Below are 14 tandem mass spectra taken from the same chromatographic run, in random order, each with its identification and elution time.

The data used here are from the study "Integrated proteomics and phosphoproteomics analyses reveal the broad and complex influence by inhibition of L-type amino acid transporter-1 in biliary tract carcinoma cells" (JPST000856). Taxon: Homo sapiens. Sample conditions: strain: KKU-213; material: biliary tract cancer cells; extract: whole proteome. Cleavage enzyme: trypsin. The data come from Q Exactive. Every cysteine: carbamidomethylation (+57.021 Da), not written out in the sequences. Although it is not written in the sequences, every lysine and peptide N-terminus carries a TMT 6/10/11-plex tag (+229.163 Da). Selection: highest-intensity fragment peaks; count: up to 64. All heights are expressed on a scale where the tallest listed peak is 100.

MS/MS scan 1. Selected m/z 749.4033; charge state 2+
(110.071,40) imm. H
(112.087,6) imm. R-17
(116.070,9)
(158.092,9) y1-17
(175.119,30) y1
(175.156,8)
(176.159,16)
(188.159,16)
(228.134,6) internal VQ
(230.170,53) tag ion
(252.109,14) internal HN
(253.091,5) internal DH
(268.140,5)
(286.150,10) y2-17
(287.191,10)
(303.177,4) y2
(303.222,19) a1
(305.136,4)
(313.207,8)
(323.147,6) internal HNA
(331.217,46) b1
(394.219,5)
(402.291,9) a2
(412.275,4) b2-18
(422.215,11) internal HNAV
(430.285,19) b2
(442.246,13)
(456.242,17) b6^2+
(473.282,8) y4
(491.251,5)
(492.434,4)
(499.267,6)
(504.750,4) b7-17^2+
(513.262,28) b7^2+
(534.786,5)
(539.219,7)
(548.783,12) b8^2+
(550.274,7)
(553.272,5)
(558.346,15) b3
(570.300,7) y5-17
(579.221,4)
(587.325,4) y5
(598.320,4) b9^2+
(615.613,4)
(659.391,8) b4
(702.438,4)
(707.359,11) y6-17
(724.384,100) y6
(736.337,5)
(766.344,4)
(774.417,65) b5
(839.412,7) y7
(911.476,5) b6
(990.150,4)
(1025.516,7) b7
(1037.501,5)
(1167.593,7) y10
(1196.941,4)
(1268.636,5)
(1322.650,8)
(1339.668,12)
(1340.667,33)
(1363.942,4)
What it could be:
1. TVQTDHNAVQR | secure, 99%
Recorded at 36.2 min

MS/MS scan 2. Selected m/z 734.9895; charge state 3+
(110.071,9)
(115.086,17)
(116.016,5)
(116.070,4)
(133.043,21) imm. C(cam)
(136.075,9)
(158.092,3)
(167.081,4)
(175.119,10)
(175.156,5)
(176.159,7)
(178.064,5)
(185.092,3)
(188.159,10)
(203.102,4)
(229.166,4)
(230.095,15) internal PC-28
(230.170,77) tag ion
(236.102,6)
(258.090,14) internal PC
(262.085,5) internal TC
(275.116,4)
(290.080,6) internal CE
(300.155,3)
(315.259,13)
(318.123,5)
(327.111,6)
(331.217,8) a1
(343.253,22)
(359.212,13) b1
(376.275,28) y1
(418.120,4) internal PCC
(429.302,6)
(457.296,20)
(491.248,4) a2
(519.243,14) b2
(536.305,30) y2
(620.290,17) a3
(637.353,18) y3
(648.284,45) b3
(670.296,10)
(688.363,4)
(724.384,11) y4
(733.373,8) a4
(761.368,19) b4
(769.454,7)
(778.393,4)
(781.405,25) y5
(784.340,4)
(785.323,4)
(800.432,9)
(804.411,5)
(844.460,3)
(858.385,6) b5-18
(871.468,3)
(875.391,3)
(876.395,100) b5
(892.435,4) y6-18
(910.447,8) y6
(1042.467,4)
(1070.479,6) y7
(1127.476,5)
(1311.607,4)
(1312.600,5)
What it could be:
1. ECELDPCCEGSTCK | secure, 99%
Recorded at 71.2 min

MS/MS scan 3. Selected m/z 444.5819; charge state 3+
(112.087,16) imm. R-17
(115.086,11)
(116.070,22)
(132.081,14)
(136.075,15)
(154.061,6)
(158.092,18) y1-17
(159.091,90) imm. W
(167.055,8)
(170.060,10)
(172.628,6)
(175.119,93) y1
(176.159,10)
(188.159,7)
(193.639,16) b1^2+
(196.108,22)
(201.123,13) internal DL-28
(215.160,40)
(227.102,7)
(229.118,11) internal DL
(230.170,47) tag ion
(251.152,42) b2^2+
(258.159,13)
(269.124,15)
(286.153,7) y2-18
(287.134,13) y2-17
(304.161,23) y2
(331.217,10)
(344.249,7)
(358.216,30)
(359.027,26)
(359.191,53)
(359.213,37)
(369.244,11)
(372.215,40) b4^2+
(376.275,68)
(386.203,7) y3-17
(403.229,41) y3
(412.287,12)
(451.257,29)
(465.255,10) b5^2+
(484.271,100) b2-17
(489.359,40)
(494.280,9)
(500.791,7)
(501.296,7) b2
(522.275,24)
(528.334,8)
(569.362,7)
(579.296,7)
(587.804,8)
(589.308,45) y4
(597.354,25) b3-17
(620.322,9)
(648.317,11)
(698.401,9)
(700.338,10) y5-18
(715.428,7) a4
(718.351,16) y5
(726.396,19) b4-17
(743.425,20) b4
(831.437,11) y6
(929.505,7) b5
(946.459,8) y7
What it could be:
1. RDLEWVER | secure, 99%
Recorded at 73.5 min

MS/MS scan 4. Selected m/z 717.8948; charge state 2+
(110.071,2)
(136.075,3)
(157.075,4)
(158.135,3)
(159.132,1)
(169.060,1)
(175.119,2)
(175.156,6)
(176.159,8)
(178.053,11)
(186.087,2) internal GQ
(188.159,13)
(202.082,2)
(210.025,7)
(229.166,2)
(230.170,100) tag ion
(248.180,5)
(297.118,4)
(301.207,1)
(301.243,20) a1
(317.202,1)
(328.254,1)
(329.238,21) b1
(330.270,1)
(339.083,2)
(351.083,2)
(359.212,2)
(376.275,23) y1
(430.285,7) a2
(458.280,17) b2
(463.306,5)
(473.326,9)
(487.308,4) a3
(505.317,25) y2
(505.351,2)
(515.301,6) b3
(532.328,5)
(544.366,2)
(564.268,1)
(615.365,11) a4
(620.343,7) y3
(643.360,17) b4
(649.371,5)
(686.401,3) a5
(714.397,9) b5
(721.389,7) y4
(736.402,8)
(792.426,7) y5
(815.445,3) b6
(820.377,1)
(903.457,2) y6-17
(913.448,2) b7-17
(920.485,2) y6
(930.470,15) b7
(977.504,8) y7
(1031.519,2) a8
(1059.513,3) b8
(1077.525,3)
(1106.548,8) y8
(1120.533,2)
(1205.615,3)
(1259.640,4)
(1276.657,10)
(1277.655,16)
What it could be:
1. VEGQATDEK | secure, 99%
Recorded at 50.9 min

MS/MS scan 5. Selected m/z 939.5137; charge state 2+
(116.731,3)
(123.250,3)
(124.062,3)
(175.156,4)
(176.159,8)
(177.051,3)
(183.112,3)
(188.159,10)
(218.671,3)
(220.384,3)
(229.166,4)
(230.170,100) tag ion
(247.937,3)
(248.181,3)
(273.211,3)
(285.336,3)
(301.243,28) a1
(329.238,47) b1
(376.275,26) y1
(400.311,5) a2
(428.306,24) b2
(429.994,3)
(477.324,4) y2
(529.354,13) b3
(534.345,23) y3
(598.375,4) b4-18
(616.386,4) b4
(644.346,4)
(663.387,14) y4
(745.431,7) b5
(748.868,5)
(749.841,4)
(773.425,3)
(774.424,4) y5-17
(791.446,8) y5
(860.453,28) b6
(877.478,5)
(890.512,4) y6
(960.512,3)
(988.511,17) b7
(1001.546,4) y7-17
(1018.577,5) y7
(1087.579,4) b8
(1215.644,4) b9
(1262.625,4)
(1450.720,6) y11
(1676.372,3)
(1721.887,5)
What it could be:
1. VVTSEDQVQEGTK | secure, 99%
Recorded at 67.3 min

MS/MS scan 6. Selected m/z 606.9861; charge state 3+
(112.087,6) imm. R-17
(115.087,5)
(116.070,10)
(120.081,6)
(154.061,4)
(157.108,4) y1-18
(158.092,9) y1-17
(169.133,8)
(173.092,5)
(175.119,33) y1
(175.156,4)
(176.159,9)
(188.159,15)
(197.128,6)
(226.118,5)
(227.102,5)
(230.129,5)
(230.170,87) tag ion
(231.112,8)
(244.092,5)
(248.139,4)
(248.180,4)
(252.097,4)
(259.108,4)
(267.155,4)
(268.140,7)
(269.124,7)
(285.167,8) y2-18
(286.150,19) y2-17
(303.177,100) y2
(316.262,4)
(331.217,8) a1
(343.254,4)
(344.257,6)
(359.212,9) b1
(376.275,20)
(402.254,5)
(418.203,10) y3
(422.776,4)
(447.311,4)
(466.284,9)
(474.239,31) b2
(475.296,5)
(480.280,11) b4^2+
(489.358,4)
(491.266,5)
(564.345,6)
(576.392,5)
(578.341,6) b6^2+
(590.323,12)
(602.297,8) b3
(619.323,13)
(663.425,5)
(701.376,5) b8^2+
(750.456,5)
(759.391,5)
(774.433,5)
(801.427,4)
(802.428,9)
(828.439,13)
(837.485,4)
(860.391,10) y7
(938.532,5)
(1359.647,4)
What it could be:
1. EDQKPVMDDQR | secure, 99%
Recorded at 53.4 min

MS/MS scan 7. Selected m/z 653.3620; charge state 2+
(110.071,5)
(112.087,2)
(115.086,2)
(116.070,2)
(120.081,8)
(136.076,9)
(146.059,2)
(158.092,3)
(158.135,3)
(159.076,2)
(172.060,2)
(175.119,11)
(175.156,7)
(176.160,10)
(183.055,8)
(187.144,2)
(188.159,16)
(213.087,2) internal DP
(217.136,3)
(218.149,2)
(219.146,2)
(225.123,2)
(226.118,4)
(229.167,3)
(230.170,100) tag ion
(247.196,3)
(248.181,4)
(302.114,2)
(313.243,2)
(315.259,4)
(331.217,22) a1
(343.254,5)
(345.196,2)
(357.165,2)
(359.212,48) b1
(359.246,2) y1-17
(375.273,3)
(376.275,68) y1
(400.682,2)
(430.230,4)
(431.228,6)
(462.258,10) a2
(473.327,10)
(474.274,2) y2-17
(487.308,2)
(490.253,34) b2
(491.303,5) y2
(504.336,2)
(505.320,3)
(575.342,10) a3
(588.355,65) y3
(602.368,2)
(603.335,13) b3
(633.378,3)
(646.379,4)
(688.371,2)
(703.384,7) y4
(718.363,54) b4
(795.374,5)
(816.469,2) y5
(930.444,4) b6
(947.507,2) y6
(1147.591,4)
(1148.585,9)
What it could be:
1. EMIDPDK | secure, 99%
Recorded at 71.6 min

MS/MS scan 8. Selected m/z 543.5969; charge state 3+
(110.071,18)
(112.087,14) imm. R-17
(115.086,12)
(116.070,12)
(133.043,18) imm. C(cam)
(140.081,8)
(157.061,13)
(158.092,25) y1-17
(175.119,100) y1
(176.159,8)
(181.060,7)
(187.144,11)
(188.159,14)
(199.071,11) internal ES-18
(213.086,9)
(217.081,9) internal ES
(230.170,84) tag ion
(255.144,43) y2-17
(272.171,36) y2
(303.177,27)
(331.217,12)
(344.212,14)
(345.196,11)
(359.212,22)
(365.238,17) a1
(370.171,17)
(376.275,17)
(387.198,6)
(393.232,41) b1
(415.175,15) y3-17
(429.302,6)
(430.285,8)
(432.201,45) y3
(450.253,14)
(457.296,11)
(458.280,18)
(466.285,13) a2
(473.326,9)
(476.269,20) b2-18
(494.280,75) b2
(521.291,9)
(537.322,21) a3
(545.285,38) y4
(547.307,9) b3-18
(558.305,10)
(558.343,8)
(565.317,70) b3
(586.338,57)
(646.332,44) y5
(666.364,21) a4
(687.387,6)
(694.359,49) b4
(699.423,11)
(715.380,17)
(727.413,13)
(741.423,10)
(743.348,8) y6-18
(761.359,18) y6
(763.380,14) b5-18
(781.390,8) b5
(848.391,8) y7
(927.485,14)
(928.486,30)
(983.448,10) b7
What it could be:
1. YTAESSDTLCPR | secure, 99%
Recorded at 64.7 min

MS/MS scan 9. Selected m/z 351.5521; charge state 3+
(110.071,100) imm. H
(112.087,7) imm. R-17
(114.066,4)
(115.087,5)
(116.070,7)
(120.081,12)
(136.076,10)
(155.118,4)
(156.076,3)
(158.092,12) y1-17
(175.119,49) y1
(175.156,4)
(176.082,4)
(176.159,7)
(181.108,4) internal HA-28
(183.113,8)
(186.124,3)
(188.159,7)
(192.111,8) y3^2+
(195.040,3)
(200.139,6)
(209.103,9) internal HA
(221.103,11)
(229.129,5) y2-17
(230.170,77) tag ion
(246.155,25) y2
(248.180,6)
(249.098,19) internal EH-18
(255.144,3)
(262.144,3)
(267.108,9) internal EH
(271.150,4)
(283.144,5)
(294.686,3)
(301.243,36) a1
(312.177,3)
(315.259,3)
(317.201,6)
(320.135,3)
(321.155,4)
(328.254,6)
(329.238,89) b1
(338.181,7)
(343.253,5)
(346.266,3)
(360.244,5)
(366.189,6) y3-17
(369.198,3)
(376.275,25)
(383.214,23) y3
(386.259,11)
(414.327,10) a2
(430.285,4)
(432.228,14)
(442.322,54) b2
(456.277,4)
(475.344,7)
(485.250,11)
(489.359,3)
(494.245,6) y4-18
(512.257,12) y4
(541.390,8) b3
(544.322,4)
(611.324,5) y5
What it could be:
1. VIVEHAR | secure, 99%
Recorded at 42.5 min

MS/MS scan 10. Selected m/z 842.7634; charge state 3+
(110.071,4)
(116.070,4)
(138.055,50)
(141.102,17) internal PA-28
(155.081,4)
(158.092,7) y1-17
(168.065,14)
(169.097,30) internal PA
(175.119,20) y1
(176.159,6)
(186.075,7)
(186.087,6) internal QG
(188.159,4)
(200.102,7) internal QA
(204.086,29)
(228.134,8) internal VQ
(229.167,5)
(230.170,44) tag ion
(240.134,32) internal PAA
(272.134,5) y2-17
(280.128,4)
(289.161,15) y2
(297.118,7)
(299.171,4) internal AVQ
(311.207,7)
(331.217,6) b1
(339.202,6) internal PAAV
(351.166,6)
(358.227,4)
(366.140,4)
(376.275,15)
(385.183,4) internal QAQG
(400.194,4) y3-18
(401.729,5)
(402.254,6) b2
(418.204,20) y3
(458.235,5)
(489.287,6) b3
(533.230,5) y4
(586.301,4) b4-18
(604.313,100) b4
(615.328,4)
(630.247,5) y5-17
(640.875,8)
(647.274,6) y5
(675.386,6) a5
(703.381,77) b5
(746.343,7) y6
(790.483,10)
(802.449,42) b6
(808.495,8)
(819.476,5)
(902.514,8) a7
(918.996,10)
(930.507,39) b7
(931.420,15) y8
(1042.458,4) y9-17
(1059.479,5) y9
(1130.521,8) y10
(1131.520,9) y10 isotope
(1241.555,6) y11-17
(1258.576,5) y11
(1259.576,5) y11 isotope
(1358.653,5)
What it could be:
1. TASDVVQPAAVQAQGQVNDENR | secure, 99%
Recorded at 73.4 min

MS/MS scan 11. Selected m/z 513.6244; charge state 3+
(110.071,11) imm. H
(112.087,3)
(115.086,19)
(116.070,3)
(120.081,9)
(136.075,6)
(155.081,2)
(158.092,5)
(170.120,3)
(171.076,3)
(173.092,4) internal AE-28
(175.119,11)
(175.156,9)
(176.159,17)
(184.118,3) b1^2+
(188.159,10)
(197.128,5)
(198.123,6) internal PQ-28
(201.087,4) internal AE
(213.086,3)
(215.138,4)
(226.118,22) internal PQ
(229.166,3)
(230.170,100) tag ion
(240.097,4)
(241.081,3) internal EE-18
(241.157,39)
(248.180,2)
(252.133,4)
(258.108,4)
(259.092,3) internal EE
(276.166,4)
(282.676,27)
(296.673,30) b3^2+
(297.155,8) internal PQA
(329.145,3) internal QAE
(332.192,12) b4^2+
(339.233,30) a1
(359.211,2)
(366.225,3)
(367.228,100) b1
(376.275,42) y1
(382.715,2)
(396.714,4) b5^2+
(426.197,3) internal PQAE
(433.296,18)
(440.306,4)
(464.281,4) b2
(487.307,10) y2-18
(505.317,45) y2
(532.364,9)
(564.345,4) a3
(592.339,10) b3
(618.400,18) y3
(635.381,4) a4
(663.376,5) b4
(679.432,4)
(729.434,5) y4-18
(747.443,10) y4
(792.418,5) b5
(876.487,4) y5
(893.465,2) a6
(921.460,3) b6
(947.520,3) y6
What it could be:
1. HPQAEEIEK | secure, 99%
Recorded at 51.7 min

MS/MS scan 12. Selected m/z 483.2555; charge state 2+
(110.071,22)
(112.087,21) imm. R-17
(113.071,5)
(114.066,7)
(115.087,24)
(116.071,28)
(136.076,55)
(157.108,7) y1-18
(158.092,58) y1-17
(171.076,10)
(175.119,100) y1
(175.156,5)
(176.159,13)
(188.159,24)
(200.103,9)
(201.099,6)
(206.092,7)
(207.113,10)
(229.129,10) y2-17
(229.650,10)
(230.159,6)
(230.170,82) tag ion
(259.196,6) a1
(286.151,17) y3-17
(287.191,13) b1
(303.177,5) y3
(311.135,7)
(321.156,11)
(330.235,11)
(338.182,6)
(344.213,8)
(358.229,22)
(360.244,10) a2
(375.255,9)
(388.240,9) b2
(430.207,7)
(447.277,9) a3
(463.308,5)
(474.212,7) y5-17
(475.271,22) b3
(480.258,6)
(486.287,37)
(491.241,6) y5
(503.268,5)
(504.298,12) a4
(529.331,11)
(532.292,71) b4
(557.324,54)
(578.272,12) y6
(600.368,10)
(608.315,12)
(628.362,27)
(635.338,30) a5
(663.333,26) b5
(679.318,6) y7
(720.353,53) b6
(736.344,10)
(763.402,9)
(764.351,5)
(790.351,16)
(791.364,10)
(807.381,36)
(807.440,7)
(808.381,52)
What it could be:
1. GTSGMGAR | secure, 99%
Recorded at 33.6 min

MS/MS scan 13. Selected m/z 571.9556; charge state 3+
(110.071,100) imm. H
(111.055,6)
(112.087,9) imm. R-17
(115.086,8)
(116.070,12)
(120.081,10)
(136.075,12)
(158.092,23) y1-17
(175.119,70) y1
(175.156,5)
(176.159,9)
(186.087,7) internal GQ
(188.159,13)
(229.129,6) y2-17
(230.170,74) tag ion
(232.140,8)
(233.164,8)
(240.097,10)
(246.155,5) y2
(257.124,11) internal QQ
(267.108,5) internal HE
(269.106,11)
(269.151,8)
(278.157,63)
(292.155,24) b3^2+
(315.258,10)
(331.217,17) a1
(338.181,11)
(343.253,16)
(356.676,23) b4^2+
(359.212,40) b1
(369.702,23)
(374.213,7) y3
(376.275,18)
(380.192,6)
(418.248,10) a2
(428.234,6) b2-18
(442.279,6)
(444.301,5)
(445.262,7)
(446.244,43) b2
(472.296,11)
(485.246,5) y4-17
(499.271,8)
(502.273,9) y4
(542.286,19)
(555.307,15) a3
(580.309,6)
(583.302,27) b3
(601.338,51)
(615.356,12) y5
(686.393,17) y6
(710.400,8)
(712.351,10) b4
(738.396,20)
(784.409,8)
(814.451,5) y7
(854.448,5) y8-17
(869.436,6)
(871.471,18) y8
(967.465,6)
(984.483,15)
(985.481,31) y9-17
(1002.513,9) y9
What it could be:
1. ESHEMGQALQQAR | secure, 99%
Likely co-fragmented peptide: ELEHMVR (2+), giving 472.296 = b2; 542.286 = y4; 601.338 = b3; 738.396 = b4; 784.409 = y6; 869.436 = b5
Recorded at 54.2 min

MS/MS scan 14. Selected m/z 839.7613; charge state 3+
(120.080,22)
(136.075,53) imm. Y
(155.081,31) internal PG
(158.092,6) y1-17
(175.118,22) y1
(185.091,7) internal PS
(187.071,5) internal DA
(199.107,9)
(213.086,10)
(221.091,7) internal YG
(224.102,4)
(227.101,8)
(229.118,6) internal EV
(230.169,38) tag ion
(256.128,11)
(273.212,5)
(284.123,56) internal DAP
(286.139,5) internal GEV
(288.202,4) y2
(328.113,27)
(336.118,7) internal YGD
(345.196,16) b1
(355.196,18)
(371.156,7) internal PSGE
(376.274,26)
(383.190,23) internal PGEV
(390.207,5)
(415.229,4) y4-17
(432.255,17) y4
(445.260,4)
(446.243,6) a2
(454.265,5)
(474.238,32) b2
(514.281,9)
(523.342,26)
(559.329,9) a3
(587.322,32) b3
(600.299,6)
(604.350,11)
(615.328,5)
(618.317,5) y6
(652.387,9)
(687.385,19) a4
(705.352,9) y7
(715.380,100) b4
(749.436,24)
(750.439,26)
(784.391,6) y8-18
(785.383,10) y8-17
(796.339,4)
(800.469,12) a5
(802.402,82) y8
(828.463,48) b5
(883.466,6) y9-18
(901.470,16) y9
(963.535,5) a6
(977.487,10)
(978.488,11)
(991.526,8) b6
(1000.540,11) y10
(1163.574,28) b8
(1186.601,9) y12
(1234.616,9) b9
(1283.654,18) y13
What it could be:
1. DELQLYGDAPGEVVPSGESGLR | secure, 99%
Recorded at 106.8 min